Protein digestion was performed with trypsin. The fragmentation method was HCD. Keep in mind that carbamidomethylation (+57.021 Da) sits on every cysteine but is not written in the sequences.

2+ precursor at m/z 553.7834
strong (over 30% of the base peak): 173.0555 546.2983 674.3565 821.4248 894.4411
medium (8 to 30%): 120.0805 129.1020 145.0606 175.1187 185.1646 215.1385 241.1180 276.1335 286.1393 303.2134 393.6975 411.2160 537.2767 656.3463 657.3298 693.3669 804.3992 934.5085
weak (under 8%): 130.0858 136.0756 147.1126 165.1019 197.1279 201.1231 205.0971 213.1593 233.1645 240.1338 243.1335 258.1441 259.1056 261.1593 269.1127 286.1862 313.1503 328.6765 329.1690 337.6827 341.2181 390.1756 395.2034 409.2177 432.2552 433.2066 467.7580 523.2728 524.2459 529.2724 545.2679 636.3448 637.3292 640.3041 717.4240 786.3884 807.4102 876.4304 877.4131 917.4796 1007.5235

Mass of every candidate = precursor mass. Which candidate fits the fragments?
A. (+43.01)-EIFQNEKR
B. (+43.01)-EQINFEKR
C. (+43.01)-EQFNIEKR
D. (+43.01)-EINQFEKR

A fits best. Counting the matched b and y ions gives 13 for A, 7 for B, 6 for C and 9 for D.

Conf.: 99%
Annotated peaks: 821.4248 y6 | 173.0555 b1 | 674.3565 y5 | 546.2983 y4 | 175.1187 y1 | 411.2160 y6++ | 934.5085 y7 | 303.2134 y2 | 286.1393 b2 | 657.3298 y5-NH3 | 145.0606 a1 | 120.0805 imm F | 804.3992 y6-NH3 | 276.1335 internal-FQ | 656.3463 y5-H2O | 467.7580 y7++ | 529.2724 y4-NH3 | 233.1645 internal-IF-CO | 432.2552 y3 | 329.1690 y5-NH3++ | 328.6765 y5-H2O++ | 258.1441 a2 | 337.6827 y5++ | 917.4796 y7-NH3 | 545.2679 parent-NH3++ | 286.1862 y2-NH3 | 390.1756 internal-FQN | 261.1593 internal-IF | 433.2066 b3
Probably co-isolated: VLSNGVQFSR (2+, m/z 553.80): 213.1593 b2 | 409.2177 y3 | 537.2767 y4 | 636.3448 y5 | 693.3669 y6 | 807.4102 y7 | 894.4411 y8 | 1007.5235 y9